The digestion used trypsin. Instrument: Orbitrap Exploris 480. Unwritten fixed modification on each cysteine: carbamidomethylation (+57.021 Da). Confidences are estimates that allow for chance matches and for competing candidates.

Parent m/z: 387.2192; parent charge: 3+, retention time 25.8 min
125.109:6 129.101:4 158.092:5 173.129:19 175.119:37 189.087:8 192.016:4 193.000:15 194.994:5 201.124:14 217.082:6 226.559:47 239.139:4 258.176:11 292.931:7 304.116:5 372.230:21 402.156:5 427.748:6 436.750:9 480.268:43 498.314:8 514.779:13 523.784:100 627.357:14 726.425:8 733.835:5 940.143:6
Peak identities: [(158.092, "y1-NH3"), (173.129, "a2"), (175.119, "y1"), (189.087, "internal-SE-CO"), (201.124, "b2"), (217.082, "internal-SE"), (258.176, "y4++"), (304.116, "internal-SSE"), (372.230, "y6++"), (427.748, "y7-H2O++"), (436.750, "y7++"), (480.268, "y8++"), (498.314, "y4-NH3"), (514.779, "y9-H2O++"), (523.784, "y9++"), (627.357, "y5-NH3"), (726.425, "y6-NH3")]
Possible sequences:
  LSSEVEALRR (0.99)
Elemental formula: C48H86N16O17
Calculated monoisotopic mass: 1158.6357 Da
Precursor error: +0.1 ppm
Backbone bonds with an ion: 6 of 9
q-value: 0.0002
Neutral mass: 1158.636 Da
Residues the ladder does not order: V5-E6, A7-R9